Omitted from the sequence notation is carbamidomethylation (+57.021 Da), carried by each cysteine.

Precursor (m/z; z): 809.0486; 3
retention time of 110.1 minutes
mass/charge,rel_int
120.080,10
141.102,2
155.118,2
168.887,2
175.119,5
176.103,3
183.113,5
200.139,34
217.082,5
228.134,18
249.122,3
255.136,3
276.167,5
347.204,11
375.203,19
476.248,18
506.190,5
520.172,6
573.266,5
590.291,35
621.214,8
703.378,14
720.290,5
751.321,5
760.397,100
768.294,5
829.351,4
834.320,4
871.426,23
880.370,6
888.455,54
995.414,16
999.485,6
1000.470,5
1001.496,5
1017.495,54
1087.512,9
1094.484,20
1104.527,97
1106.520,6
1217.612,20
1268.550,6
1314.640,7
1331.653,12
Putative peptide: NLFTGW[Dioxidation]EDVNLSEQGINEATR
Estimated confidence: strong, 85%
Lower-ranked matches: none found
Mass error: +1.9 ppm; Intensity explained: 89%; Backbone bonds with an ion: 15 of 20; Source protein: 2,3-bisphosphoglycerate-dependent phosphoglycerate mutase (gpmA, P65708); Residues: 18-38; Species: Staphylococcus aureus; Measured neutral mass: 2424.124 Da; Order not fixed by the main ion series: N1-L2, G5-D8, N17-E18
Peak annotations:
| m/z | ion |
|---|---|
| 175.119 | y1 |
| 276.167 | y2 |
| 347.204 | y3 |
| 590.291 | y5 |
| 703.378 | y6 |
| 760.397 | y7 |
| 888.455 | y8 |
| 1017.495 | y9 |
| 1104.527 | y10 |
| 1217.612 | y11 |
| 1331.653 | y12 |
| 228.134 | b2 |
| 375.203 | b3 |
| 476.248 | b4 |
| 995.414 | b8 |
| 1094.484 | b9 |
| 573.266 | y5-NH3 |
| 871.426 | y8-NH3 |
| 999.485 | y9-H2O |
| 1000.470 | y9-NH3 |
| 1087.512 | y10-NH3 |
| 1314.640 | y12-NH3 |
| 200.139 | a2 |
| 217.082 | int SE |
| 249.122 | int FT |
| 506.190 | int TGW[Dioxidation]E |
| 120.080 | imm F |

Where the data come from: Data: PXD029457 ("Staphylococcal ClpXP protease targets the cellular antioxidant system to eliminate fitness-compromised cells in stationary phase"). Origin (species): Staphylococcus aureus. The sample was digested using trypsin. The peptides were measured on Orbitrap Fusion Lumos.